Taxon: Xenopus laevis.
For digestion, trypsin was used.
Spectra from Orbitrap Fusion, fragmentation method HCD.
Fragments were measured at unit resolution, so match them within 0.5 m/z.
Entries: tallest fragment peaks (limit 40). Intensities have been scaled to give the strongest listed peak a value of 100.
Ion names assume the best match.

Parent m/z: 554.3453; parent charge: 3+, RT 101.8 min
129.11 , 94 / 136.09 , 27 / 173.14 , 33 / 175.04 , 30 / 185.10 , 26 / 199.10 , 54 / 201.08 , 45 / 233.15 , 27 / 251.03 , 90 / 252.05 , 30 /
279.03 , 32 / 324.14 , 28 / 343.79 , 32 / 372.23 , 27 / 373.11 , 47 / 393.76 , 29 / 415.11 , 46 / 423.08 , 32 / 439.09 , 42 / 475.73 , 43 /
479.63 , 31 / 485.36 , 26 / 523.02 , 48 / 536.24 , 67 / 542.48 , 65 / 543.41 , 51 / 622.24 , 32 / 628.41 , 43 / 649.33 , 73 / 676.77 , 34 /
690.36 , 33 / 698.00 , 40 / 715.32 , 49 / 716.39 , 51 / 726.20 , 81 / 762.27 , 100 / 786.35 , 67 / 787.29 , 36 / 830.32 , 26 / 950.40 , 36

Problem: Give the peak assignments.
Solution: 372.23 [y3], 485.36 [y4], 542.48 [y5], 786.35 [y7], 393.76 [y7^2+], 726.20 [y13^2+], 536.24 [b5], 649.33 [b6], 762.27 [b7], 129.11 [y1-H2O], 787.29 [y7 isotope]

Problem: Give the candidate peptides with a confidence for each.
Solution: LPPPMLILPFGLKPK, probability 0.99

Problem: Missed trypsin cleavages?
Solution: None.

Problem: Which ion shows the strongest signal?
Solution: The peak at m/z 762.27 comes from b7, that is, the first 7 residues (LPPPMLI), charge 1+.

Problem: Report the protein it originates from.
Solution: Protein diaphanous homolog 3 (XELAEV_18013220mg, A0A974DQH9), residues 619 to 633; number of other genes with the same peptide: 1.